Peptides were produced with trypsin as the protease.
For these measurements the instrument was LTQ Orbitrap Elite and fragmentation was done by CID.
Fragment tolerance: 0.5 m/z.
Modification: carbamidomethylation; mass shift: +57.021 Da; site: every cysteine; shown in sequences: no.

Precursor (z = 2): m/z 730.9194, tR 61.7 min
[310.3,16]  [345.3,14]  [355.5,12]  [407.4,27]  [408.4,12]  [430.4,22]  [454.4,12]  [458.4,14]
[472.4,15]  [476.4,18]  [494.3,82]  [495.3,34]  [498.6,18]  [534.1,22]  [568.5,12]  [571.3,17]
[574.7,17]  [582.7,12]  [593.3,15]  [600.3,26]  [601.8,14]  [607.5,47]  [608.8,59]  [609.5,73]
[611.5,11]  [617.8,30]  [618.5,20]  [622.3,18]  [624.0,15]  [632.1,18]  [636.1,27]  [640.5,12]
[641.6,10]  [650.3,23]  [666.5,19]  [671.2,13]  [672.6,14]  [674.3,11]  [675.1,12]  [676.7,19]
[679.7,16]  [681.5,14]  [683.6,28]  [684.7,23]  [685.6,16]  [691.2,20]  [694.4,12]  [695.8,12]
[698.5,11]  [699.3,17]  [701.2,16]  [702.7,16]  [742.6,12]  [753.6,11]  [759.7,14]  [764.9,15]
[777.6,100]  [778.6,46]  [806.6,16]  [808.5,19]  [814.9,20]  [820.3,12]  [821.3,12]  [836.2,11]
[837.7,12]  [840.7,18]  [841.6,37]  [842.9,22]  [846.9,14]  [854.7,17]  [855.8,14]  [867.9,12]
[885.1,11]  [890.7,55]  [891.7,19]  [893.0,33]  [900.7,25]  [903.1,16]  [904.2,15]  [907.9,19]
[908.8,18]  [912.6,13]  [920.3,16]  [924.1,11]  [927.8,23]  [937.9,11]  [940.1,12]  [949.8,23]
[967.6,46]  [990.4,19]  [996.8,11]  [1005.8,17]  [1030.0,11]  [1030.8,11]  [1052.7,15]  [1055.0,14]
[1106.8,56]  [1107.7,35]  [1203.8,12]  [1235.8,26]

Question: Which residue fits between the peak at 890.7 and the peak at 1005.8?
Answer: Gap 115.1: aspartate (D), residue mass 115.0.

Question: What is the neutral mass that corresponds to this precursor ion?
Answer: From (m/z − 1.00728) × 2 we get 1459.824 Da.

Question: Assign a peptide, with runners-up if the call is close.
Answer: LLQTDIGIISPYK
How sure: very high
Not ruled out: none in contention

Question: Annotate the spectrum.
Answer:
777.6 y7
494.3 y4
1106.8 y10
890.7 y8
607.5 y5
778.6 y7 M+1
1107.7 y10 M+1
495.3 y4 M+1
407.4 y3
666.5 b6-H2O
891.7 y8 M+1
476.4 y4-H2O
1005.8 y9
854.7 b8
310.3 y2
355.5 b3

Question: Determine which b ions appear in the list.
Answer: b3 and b8.